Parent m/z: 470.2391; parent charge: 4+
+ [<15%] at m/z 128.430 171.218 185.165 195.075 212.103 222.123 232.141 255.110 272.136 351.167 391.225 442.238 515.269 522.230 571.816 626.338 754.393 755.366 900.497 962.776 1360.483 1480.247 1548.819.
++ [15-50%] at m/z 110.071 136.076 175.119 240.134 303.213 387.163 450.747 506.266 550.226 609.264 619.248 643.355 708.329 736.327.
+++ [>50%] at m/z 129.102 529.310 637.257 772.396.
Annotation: y1 = 175.12, y2 = 303.21, y4 = 529.31, y5 = 643.36, y6 = 772.40, y7 = 900.50, y7^2+ = 450.75, y8^2+ = 515.27, y9^2+ = 571.82, b2 = 272.14, b3 = 387.16, b4 = 550.23, b5 = 637.26, b6 = 736.33, y6-H2O = 754.39, y6-NH3 = 755.37, y7-NH3^2+ = 442.24, y8-H2O^2+ = 506.27, b2-NH3 = 255.11, b5-H2O = 619.25, a4 = 522.23, a5 = 609.26, a6 = 708.33, internal-NP = 212.10, Imm-Y = 136.08
Rank 1: DRDYSVLEKENPEKR
Estimated confidence: 0.99
Modified residues: none; Formula: C79H128N24O29; Bonds covered: 12 of 14; Precursor neutral mass: 1876.927 Da; Order taken from the database: D1-R2, P12-E13

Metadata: The biological source of the sample is Homo sapiens. Conditions of this sample: strain: primary human umbilical vein endothelial cells (HUVEC); material: cells; extract: nuclear protein fraction; treatment: untreated control; method: Q Exactive, data-dependent label-free. The proteins had been digested by trypsin. Fragmented by HCD.